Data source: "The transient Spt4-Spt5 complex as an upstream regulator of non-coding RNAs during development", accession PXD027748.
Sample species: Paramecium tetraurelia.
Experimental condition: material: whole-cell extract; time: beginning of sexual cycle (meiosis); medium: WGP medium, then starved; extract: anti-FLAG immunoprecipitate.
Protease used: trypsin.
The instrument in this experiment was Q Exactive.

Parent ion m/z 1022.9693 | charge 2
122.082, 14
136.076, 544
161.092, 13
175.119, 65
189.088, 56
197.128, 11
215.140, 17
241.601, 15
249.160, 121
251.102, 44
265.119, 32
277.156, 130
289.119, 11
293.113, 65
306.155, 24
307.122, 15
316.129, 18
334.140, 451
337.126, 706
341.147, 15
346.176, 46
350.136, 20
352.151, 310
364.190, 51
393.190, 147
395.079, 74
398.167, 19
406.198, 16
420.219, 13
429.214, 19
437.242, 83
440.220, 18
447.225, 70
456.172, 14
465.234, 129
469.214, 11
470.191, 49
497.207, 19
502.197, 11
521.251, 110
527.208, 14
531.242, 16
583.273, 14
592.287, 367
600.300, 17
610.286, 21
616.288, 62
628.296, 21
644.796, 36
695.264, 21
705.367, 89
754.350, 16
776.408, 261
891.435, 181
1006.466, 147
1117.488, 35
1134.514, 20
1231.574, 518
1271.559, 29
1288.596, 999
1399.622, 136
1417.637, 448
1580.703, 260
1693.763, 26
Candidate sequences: {"TSYLYEGPQDDAIAQSMR": "99%"}
Modified residues: none
Molecular formula: C87H133N23O32S
Monoisotopic mass: 2043.9208 Da
Matched intensity: 83%
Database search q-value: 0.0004
Measured neutral mass: 2043.924 Da
Residues the ladder does not order: T1-S2, S16-M17
Peak labels: 136.08 imm Y, 161.09 a(2), 175.12 y(1), 189.09 b(2), 249.16 internal YL-CO, 251.10 internal SY, 265.12 internal YE-CO, 277.16 internal YL, 293.11 internal YE, 334.14 b(3)-H2O, 341.15 internal PQD, 350.14 internal YEG, 352.15 b(3), 393.19 y(3), 398.17 internal GPQD, 406.20 internal LYE, 437.24 a(4), 440.22 internal YLY, 447.23 b(4)-H2O, 456.17 internal PQDD, 465.23 b(4), 521.25 y(4), 527.21 internal PQDDA, 592.29 y(5), 600.30 a(5), 610.29 b(5)-H2O, 616.29 y(11)²⁺, 628.30 b(5), 644.80 y(12)²⁺, 705.37 y(6), 776.41 y(7), 891.44 y(8), 1006.47 y(9), 1117.49 y(10)-NH3, 1134.51 y(10), 1231.57 y(11), 1271.56 y(12)-NH3, 1288.60 y(12), 1399.62 y(13)-H2O, 1417.64 y(13), 1580.70 y(14)